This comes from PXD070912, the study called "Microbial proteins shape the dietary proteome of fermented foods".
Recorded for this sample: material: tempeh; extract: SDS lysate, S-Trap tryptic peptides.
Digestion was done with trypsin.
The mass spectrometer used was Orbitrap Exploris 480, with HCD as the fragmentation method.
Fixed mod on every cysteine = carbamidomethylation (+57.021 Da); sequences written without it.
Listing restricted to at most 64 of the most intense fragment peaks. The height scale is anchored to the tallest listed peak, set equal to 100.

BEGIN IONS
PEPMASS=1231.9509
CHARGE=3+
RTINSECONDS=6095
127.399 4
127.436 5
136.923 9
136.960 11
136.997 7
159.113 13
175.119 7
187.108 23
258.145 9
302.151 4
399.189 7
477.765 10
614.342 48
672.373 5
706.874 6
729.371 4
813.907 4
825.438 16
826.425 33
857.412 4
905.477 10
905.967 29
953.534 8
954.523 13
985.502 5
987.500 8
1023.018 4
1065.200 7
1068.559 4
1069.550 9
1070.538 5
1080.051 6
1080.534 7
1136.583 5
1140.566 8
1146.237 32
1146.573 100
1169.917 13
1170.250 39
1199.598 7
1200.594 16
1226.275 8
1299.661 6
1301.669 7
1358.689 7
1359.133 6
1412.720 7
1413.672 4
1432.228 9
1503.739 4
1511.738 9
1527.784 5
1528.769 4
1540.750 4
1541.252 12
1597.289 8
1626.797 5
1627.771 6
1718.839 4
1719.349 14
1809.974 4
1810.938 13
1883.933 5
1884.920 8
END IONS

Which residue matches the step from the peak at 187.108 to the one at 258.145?
The interval measures 71.037 and matches alanine (A), residue mass 71.037.

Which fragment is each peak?
175.119 y1 +R; 614.342 y5; 729.371 y6 +N[Deamidated]; 826.425 y7 +P; 954.523 y8 +K; 477.765 y8²⁺; 1069.550 y9 +D; 1200.594 y10 +M; 1299.661 y11 +V; 1412.720 y12 +L; 706.874 y12²⁺; 1527.784 y13 +D; 813.907 y14²⁺ +V; 1810.938 y16 +PS; 905.967 y16²⁺; 987.500 y17²⁺ +Y; 1023.018 y18²⁺ +A; 1080.051 y19²⁺ +N; 1136.583 y20²⁺ +I; 1511.738 y26²⁺; 1718.839 y30²⁺; 1146.237 y30³⁺; 1169.917 y31³⁺ +A; 187.108 b2 +SV; 258.145 b3 +A; 672.373 b7; 1883.933 b17; 1540.750 b28²⁺; 159.113 a2; 1226.275 prec-NH3³⁺; 302.151 PFG internal; 399.189 PSVD internal; 1146.573 y30³⁺+i; 1170.250 y31³⁺+i; 1541.252 b28²⁺+i; 1719.349 y30²⁺+i

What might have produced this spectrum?
SVAPFGLCFNSNKINAYPSVDLVMDKPN[Deamidated]GPVWR
Conf.: confident
Close rivals: none in contention